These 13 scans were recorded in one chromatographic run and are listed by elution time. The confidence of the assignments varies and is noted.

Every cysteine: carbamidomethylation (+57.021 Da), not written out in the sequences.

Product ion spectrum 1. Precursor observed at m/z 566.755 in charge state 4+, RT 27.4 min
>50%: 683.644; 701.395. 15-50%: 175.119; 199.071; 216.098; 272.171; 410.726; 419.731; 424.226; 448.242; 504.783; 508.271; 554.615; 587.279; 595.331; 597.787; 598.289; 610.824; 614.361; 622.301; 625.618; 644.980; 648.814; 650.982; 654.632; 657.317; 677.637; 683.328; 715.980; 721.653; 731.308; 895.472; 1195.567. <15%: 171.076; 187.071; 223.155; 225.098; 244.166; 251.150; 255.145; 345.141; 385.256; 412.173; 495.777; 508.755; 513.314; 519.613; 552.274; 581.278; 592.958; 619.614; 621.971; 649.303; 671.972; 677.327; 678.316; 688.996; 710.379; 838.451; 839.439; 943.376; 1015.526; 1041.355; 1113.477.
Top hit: TNSSDSERS[Phospho]PDLGHSTQIPR (prob. 45%) / TNSS[Phospho]DSERSPDLGHSTQIPR (prob. 20%) / TNSSDS[Phospho]ERSPDLGHSTQIPR (prob. 15%) / TNS[Phospho]SDSERSPDLGHSTQIPR (prob. 15%)
These differ only in where the modification sits.
Identified fragments for the leading candidate: y1 (175.119); b2-NH3 (199.071); b2 (216.098); internal HS (225.098); y2-NH3 (255.145); y2 (272.171); y3 (385.256); y7-H2O^2 (410.726); y7^2 (419.731); y8^2 (448.242); y9-H2O^2 (495.777); y9^2 (504.783); y4 (513.314); y15^3 (587.279); y11^2 (610.824); y5 (614.361); y16^3 (625.618); y17^3 (654.632); y18^3 (683.644); y6 (701.395); y19^3 (721.653); y7 (838.451); y8 (895.472)

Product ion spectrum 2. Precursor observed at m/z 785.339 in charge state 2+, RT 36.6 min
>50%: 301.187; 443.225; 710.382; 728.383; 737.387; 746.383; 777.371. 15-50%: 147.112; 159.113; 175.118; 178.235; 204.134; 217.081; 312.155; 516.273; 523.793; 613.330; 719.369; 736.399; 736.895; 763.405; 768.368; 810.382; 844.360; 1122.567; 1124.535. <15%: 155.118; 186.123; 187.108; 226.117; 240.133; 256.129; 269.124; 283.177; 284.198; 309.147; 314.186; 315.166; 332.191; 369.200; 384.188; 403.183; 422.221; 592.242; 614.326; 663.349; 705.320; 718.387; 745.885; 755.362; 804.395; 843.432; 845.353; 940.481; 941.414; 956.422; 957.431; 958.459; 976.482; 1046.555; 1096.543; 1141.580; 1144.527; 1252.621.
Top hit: SVSEINS[Phospho]DDELPGK (prob. 85%) / none of these (prob. 15%)
Mods: phosphorylation on S7 | Formula: C61H101N16O30P | Share of listed intensity explained: 19%
Identified fragments: y1 (147.112); a2 (159.113); y2-H2O (186.123); b2 (187.108); y2 (204.134); b3-H2O (256.129); y3-H2O (283.177); y3 (301.187); b4 (403.183); b5 (516.273); y7-H2O (755.362); y9-H3PO4 (956.422)

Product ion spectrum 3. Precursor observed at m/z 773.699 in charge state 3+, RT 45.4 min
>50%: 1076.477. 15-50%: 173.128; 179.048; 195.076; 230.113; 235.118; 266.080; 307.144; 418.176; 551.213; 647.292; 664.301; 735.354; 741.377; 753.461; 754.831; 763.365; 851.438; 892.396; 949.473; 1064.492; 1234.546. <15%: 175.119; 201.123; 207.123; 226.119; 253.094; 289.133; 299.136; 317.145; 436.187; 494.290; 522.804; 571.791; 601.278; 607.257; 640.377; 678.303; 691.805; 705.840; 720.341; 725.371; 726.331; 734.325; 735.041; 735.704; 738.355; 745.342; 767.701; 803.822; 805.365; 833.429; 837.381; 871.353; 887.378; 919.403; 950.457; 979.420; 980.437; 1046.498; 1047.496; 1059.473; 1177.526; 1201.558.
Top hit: S[Phospho]RSLTLLPHGTPSSASPCSQR (prob. 55%) / SRS[Phospho]LTLLPHGTPSSASPCSQR (prob. 35%) / none of these (prob. 10%)
These differ only in where the modification sits.
Identified fragments for the leading candidate: internal SL-CO (173.128); y1 (175.119); internal SL (201.123); internal PH-CO (207.123); internal PH (235.118); b9-H3PO4^2 (494.290); b10-H3PO4^2 (522.804); b10^2 (571.791); b5-H2O (607.257); b6-H3PO4 (640.377); y5 (647.292); b13-NH3^2 (705.840); b6-H2O (720.341); y6 (734.325); b6 (738.355); b7-H3PO4 (753.461); precursor-H2O^3 (767.701); y7 (805.365); b7-H2O (833.429); b7 (851.438); y8 (892.396); y9 (979.420); y10 (1076.477); y11 (1177.526); y12 (1234.546)

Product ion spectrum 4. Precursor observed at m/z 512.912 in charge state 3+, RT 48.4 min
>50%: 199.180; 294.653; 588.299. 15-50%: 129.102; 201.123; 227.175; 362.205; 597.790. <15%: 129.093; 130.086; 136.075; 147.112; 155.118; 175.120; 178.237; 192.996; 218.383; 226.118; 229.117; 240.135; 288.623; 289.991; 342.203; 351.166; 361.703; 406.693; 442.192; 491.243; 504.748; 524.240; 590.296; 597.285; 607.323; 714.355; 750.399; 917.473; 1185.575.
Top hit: LIDLES[Phospho]PTPESQK (prob. 90%) / LIDLESPT[Phospho]PESQK (prob. 5%)
These differ only in where the modification sits.
Mods: phosphorylation on S6 | Formula: C63H106N15O27P | Share of listed intensity explained: 65%
Identified fragments for the leading candidate: y1-H2O (129.102); y1-NH3 (130.086); y1 (147.112); a2 (199.180); internal ID-CO (201.123); b2 (227.175); internal ID (229.117); y5^2 (294.653); b3 (342.203); y3 (362.205); internal PESQ (442.192); y4 (491.243); y5 (588.299); b7-H3PO4 (750.399)

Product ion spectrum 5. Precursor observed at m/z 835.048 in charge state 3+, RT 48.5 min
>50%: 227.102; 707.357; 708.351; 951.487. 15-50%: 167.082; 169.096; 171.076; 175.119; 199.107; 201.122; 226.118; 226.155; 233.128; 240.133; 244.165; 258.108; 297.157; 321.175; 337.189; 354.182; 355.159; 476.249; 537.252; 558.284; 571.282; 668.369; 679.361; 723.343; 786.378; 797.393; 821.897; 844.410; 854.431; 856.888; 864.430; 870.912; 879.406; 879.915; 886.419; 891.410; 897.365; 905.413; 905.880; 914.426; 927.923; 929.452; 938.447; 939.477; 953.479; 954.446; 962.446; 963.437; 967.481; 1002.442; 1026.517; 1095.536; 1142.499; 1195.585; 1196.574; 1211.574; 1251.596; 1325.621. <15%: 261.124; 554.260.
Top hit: RHQDGLPYIDDS[Phospho]PSSSPHLSSK (prob. 85%) / none of these (prob. 15%)
Mods: phosphorylation on S12 | Formula: C103H160N31O40P | Share of listed intensity explained: 23%
Identified fragments: y3 (321.175); b6^2 (354.182); b4 (537.252); y6 (668.369); a6 (679.361); b6 (707.357); y9 (929.452); a8 (939.477); b8 (967.481); y10 (1026.517); y11-H3PO4 (1095.536); b10 (1195.585)

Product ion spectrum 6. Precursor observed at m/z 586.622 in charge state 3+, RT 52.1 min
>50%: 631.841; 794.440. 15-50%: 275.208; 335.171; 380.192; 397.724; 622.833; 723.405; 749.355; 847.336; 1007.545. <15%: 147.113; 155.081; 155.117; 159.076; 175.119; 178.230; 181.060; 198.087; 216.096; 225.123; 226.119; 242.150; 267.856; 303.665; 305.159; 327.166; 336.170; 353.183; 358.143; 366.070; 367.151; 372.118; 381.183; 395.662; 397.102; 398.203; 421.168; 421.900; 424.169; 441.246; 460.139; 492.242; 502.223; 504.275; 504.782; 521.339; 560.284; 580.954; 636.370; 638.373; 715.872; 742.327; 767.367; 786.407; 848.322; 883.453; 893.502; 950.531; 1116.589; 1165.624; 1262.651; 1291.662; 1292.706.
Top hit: QSS[Phospho]LPGTGGVASDFVKK (prob. 75%) / QS[Phospho]SLPGTGGVASDFVKK (prob. 25%)
These differ only in where the modification sits.
Identified fragments for the leading candidate: y1 (147.113); internal PG (155.081); internal GT (159.076); b2-H2O (198.087); b2 (216.096); y2 (275.208); b3-NH3 (366.070); y7^2 (397.724); b4-H3PO4 (398.203); internal ASDF (421.168); y10^2 (504.275); y4 (521.339); precursor-NH3^3 (580.954); y13-H2O^2 (622.833); y13^2 (631.841); y5 (636.370); y6 (723.405); b9-H3PO4 (767.367); y7 (794.440); b9-H2O (847.336); b9-NH3 (848.322); y8 (893.502); y9 (950.531); y10 (1007.545); y12 (1165.624); y13 (1262.651)

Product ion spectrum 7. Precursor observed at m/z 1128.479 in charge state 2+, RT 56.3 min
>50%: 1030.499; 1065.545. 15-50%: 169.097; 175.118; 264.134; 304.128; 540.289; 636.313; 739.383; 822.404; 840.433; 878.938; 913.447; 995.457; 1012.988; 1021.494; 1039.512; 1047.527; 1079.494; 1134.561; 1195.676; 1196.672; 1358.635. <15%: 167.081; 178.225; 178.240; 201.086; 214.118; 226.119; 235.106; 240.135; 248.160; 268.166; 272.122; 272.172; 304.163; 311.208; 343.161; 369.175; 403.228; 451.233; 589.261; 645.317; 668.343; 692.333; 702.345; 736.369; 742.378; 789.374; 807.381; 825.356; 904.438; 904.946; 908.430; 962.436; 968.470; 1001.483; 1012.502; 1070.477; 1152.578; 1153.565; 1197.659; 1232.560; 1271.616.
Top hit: SFS[Phospho]LGDLSHS[Phospho]PQTAQHVER (prob. 95%)
Mods: phosphorylation on S3 and phosphorylation on S10 | Formula: C89H140N28O37P2 | Share of listed intensity explained: 44%
Identified fragments: y1 (175.118); internal PQ (226.119); b2 (235.106); b3-H3PO4 (304.128); y2 (304.163); y3 (403.228); y4 (540.289); b6-H3PO4 (589.261); y11-H3PO4^2 (636.313); y5 (668.343); b7-H3PO4 (702.345); y13-H3PO4^2 (736.369); y6 (739.383); b8-H3PO4 (789.374); y15-H3PO4^2 (822.404); y7 (840.433); y16-H3PO4^2 (878.938); y17-H3PO4^2 (962.436); y9-H2O (1047.527); y9 (1065.545); precursor-H3PO4^2 (1079.494); y10-H3PO4 (1134.561); y10 (1232.560); y11-H3PO4 (1271.616); y12-H3PO4 (1358.635)

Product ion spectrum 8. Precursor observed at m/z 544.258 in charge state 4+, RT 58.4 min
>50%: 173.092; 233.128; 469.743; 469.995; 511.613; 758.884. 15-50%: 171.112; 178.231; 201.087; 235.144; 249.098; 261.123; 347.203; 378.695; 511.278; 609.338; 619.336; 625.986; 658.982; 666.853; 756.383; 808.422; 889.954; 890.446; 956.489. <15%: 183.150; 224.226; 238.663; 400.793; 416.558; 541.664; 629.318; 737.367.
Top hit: AEPYVAS[Phospho]EYKTVHEELTK (prob. 70%) / AEPYVASEYKT[Phospho]VHEELTK (prob. 15%) / none of these (prob. 15%)
These differ only in where the modification sits.
Identified fragments for the leading candidate: internal VA (171.112); a2 (173.092); b2 (201.087); internal PY-CO (233.128); internal PY (261.123); y6^2 (378.695); y10^3 (416.558); y8-H2O^2 (469.743); y5 (619.336); y6 (756.383); y13-H3PO4^2 (758.884); y14-H3PO4^2 (808.422); y15-H3PO4^2 (889.954); y8 (956.489)

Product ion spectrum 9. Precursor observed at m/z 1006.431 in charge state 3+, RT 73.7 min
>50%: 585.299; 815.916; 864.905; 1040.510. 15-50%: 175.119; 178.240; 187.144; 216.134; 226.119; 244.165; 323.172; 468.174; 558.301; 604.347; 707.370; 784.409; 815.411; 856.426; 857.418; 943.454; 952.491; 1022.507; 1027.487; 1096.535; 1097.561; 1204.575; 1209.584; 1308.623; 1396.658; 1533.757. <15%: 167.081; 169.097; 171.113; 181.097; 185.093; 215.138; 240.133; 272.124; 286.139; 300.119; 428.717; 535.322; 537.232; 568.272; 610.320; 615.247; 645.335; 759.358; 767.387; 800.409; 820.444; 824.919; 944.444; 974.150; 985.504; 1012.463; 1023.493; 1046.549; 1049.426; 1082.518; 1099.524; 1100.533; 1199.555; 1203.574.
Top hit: TISIDENMEPS[Phospho]PTGDFYPSPNSPAAGSR (prob. 50%) / TIS[Phospho]IDENMEPSPTGDFYPSPNSPAAGSR (prob. 30%) / none of these (prob. 20%)
These differ only in where the modification sits.
Identified fragments for the leading candidate: y1 (175.119); a2 (187.144); b2 (215.138); internal PAA (240.133); y7^2 (323.172); y9^2 (428.717); y6 (558.301); y7 (645.335); y9 (856.426); y10 (943.454); y11-H2O (1022.507); y11-NH3 (1023.493); y11 (1040.510); y12 (1203.574); y12 iso1 (1204.575)

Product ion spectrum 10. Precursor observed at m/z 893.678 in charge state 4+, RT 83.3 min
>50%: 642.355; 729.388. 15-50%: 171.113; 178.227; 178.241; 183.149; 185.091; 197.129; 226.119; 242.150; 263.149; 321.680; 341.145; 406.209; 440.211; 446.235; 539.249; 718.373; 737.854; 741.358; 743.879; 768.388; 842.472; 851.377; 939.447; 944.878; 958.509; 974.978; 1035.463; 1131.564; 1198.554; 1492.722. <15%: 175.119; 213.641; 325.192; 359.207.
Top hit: SS[Phospho]PGLYTAPVQDSLQPTAVSPTYSSDISPVSPSR (prob. 50%) / S[Phospho]SPGLYTAPVQDSLQPTAVSPTYSSDISPVSPSR (prob. 10%) / SSPGLYTAPVQDSLQPTAVS[Phospho]PTYSSDISPVSPSR (prob. 10%) / SSPGLYT[Phospho]APVQDSLQPTAVSPTYSSDISPVSPSR (prob. 5%) / none of these (prob. 25%)
These differ only in where the modification sits.
Identified fragments for the leading candidate: internal GL (171.113); y1 (175.119); internal SP (185.091); internal PV (197.129); internal QP (226.119); internal LQ (242.150); y6^2 (321.680); y3 (359.207); internal PVQD (440.211); y4 (446.235); y6 (642.355); y7 (729.388); y14-H2O^2 (737.854); y8 (842.472); b10-H2O (1035.463); y11 (1131.564); y14 (1492.722)

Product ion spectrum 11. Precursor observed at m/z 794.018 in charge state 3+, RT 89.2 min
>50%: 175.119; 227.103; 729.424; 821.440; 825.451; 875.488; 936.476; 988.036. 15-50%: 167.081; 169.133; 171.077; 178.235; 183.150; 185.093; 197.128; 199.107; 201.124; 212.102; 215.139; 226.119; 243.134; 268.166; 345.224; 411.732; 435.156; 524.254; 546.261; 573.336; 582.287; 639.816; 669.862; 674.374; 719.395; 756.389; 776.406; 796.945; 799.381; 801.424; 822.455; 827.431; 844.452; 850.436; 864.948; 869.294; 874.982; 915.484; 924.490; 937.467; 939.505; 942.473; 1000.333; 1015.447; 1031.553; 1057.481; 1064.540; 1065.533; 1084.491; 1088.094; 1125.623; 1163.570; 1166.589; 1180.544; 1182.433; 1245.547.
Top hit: ELALS[Phospho]S[Phospho]PEDLTQDFEELKR (prob. 60%) / ELALSS[Phospho]PEDLT[Phospho]QDFEELKR (prob. 15%) / ELALS[Phospho]SPEDLT[Phospho]QDFEELKR (prob. 15%)
These differ only in where the modification sits.
Identified fragments for the leading candidate: y1 (175.119); a2 (215.139); b2 (243.134); y8-NH3^2 (524.254); y5 (674.374); y6 (821.440); y7 (936.476); y8 (1064.540)

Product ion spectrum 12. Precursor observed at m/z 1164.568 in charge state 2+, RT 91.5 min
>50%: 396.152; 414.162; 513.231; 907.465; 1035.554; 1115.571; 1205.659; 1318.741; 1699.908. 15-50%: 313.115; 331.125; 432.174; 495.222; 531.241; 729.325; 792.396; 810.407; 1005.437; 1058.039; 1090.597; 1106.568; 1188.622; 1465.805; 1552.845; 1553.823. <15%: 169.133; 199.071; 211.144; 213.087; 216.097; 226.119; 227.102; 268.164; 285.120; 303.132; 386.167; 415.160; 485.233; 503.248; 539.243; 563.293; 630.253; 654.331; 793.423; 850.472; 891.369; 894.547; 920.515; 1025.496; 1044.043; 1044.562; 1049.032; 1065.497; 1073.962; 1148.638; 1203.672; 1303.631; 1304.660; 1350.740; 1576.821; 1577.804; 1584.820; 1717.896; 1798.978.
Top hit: ESNTVFSFLGLKPRPAS[Phospho]TAEP (prob. 60%) / ESNTVFSFLGLKPRPAST[Phospho]AEP (prob. 40%)
These differ only in where the modification sits.
Identified fragments for the leading candidate: b2-H2O (199.071); internal NT (216.097); y2-H2O (227.102); a3 (303.132); b3-H2O (313.115); b3 (331.125); b4-H2O (414.162); b4 (432.174); a5 (503.248); b5-H2O (513.231); b5 (531.241); y8-H3PO4 (810.407); y16-H3PO4^2 (850.472); y8-NH3 (891.369); y9-H3PO4 (907.465); y9 (1005.437); b9 (1025.496); y10-H3PO4 (1035.554); b20-H3PO4^2 (1058.039); b10-NH3 (1065.497); precursor-H3PO4^2 (1115.571); y11-H3PO4 (1148.638); y12-H3PO4 (1205.659); y12 (1303.631); y13-H3PO4 (1318.741); y14-H3PO4 (1465.805); y15-H3PO4 (1552.845); y16-H3PO4 (1699.908); y17-H3PO4 (1798.978)

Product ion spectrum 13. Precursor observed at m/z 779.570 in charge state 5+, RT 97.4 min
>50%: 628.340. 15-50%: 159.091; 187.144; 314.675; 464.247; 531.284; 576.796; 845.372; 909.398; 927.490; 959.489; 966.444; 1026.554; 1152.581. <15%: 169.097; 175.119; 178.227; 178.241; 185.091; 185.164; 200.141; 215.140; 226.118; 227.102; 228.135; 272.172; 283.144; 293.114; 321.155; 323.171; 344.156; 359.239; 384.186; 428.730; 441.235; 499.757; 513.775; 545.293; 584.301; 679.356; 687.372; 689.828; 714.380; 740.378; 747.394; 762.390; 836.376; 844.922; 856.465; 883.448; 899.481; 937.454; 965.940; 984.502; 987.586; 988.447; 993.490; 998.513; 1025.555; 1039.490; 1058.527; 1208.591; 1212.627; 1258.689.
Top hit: TLYEEAEEASDISQQVANLAIS[Phospho]PTTPGPSWPGDALR (prob. 15%) / TLYEEAEEAS[Phospho]DISQQVANLAISPTTPGPSWPGDALR (prob. 15%) / TLYEEAEEASDIS[Phospho]QQVANLAISPTTPGPSWPGDALR (prob. 10%) / TLYEEAEEASDISQQVANLAISPTT[Phospho]PGPSWPGDALR (prob. 5%) / none of these (prob. 55%)
These differ only in where the modification sits.
Identified fragments for the leading candidate: imm. W (159.091); y1 (175.119); a2 (187.144); b2 (215.140); y6^2 (314.675); internal SQQ (344.156); y3 (359.239); y9^2 (499.757); y5 (531.284); y11^2 (576.796); y6 (628.340); b7 (836.376); y8-H2O (883.448); y9 (998.513); y11 (1152.581)

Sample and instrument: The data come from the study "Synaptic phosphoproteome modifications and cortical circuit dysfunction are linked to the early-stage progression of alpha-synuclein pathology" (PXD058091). The sample analysed here came from Mus musculus. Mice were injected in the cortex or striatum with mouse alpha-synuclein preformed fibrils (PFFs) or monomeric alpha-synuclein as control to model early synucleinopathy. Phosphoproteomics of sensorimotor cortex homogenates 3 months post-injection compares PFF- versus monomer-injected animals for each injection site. Recorded for this sample: strain: C57; material: sensorimotor cortex homogenate; treatment: alpha-synuclein preformed fibrils; time: 3 months post-injection; extract: phosphopeptide enrichment (PolyMAC). Digestion of the proteins employed trypsin. The peptide ions were fragmented by HCD; the mass spectrometer was Orbitrap Fusion Lumos.